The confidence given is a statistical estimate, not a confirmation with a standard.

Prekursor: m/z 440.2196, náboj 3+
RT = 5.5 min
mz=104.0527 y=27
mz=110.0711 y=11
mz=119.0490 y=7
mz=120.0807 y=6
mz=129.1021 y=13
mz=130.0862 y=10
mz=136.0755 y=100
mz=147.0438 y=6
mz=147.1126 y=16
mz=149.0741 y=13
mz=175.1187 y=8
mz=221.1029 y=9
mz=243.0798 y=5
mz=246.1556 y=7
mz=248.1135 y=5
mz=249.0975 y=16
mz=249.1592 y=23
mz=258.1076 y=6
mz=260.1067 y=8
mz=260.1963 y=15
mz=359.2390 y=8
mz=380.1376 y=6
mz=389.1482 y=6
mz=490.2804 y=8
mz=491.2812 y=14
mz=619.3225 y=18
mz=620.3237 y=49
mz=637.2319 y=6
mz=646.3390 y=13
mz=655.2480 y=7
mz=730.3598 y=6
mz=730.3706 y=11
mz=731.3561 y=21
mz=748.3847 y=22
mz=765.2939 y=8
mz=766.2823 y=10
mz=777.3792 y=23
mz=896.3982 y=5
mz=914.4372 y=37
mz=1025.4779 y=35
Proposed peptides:
1. YIQHMEQELK | 0.99
Calculated mass: 1317.6387 Da
Mass error: -1.3 ppm
Cleavages seen: 5 of 9
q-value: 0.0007
Neutral mass: 1317.637 Da
Residues whose order the peaks leave open: Y1-Q3, E6-E8
Peak labels:
147.1126 y1
260.1963 y2
646.3390 y5
777.3792 y6
914.4372 y7
129.1021 y1-H2O
130.0862 y1-NH3
1025.4779 y8-NH3
249.1592 a2
258.1076 internal-EQ
389.1482 internal-MEQ
104.0527 imm(M)
110.0711 imm(H)
136.0755 imm(Y)

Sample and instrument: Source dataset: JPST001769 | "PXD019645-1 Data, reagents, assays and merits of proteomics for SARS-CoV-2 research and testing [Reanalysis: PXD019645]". Protein cleavage by trypsin. Measured on Orbitrap Fusion Lumos.